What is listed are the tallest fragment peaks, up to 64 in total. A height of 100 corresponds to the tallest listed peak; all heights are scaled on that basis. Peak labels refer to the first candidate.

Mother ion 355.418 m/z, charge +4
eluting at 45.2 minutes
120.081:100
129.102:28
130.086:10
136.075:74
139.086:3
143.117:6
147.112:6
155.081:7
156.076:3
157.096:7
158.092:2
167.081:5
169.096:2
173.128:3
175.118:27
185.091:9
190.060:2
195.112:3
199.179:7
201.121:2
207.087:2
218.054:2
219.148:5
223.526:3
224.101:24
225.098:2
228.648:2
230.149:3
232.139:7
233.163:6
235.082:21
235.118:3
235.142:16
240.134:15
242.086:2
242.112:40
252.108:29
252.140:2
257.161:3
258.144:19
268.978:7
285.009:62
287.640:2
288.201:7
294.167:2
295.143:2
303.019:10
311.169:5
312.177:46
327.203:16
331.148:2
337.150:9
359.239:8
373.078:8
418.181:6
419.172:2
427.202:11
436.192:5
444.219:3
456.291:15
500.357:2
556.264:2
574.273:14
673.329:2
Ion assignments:
120.081 → immonium F
136.075 → immonium Y
157.096 → int PS-CO
158.092 → y1-NH3
167.081 → int PS-H2O
175.118 → y1
185.091 → int PS
235.082 → b2-NH3
235.118 → int HP
252.108 → b2
287.640 → y4²⁺
294.167 → y2-H2O
312.177 → y2
331.148 → b3-H2O
418.181 → b4-H2O
419.172 → b4-NH3
427.202 → y3
436.192 → b4
556.264 → y4-H2O
574.273 → y4
Suggested sequence: NHPSFYVFN(deam)HR
Confidence: 0.99
Other candidates: none close
PTMs: deamidation on N9
Elemental formula: C66H87N19O17
Monoisotopic mass: 1417.6527 Da
Intensity explained: 49%
Bonds covered: 6 of 10
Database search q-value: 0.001
Protein: ER membrane protein complex subunit 5 (Mmgt1, Q8K273)
Taxon: Mus musculus

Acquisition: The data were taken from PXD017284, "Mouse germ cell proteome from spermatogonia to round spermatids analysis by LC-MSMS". Material from Mus musculus was analysed. Conditions of this sample: material: male germ cells; fraction: fraction 3. Digestion enzyme: trypsin. How were the spectra acquired? On Q Exactive HF, using HCD.